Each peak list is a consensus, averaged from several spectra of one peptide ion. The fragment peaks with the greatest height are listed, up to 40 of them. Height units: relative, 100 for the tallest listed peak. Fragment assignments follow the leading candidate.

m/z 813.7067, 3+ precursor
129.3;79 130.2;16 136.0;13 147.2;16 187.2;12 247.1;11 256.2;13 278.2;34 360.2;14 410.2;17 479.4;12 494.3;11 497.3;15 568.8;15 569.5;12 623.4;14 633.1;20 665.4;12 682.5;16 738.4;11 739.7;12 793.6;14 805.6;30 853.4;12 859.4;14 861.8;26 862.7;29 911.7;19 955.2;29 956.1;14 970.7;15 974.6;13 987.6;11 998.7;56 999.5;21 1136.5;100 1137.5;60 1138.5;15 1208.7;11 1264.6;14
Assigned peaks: 147.2 y1 +K, 278.2 y2 +M, 494.3 y4 +TD, 623.4 y5 +E, 738.4 y6 +D, 853.4 y7 +D, 1136.5 y9 +PW, 568.8 y9^2, 1264.6 y10 +K, 633.1 y10^2, 682.5 y11^2 +V, 739.7 y12^2 +D, 805.6 y13^2 +M, 861.8 y14^2 +L, 911.7 y15^2 +V, 955.2 y16^2 +S, 998.7 y17^2 +S, 129.3 y1-H2O, 256.2 b3-H2O, 1137.5 y9 iso1
Match: ESGK(ac)SSVLMDVKPWDDETDMK
Chance of being right: 95%
Alternative assignments: nothing close
Mods: acetylation on K4; Theoretical neutral mass: 2438.0981 Da; Share of listed intensity explained: 67%; Bond coverage: 15 of 20

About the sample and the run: organism=Zea mays. Fragmentation | HCD. Fragment tolerance: 0.5 m/z.